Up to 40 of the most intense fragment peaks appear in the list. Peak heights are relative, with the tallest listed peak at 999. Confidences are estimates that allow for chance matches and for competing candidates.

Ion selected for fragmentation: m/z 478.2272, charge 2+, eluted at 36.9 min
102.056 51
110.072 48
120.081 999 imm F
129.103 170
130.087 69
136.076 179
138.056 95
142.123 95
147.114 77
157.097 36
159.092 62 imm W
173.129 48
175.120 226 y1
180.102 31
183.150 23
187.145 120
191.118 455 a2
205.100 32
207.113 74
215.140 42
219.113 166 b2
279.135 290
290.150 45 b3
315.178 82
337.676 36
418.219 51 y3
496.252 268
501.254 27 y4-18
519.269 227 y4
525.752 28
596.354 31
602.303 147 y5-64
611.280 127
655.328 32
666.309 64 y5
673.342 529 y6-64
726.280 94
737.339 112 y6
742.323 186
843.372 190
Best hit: AFAM(+15.99)TGWR
Confidence: near certain, 99%
Molecular formula: C43H62N12O11S | Mass error: +1.8 ppm | Explained intensity: 55% | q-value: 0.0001 | Precursor neutral mass: 954.440 Da

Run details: Experimental condition: material: cell pellet. Digestion of the proteins employed trypsin. These spectra were measured on Q Exactive.